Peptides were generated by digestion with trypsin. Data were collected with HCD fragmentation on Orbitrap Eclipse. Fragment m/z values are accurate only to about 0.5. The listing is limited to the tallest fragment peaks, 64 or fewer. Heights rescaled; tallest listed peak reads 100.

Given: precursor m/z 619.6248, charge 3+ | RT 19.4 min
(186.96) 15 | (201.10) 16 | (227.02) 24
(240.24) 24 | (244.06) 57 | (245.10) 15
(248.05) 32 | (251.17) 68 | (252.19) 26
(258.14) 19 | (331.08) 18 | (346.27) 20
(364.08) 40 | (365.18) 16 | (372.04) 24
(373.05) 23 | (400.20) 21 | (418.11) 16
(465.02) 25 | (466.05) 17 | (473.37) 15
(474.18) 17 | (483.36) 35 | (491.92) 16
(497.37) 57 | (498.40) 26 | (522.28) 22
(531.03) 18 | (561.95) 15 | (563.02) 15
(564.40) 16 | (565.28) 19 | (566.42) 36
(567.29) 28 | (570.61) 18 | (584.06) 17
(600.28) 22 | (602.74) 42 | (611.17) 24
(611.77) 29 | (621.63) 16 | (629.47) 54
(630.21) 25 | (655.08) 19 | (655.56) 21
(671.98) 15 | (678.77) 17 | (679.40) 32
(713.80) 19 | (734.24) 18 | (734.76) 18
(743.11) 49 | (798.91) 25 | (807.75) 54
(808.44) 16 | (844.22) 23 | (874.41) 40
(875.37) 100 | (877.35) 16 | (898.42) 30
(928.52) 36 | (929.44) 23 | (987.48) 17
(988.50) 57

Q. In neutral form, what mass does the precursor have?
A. Taking the proton mass 1.00728 off the m/z and then multiplying by 3 gives 1855.853 Da.

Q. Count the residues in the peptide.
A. The peptide has 17 residues.

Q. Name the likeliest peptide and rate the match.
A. DQEQVEAEGESSAPPRK
Match probability: 0.99

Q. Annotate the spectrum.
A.
227.02: b2-NH3
244.06: b2
400.20: y3
465.02: y9^2+
497.37: y4
600.28: b5
629.47: y12^2+
655.56: y6
671.98: b13-H2O^2+
678.77: y13^2+
743.11: y14^2+
807.75: y15^2+
928.52: y9

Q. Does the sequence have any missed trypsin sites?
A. 1 altogether: after R16.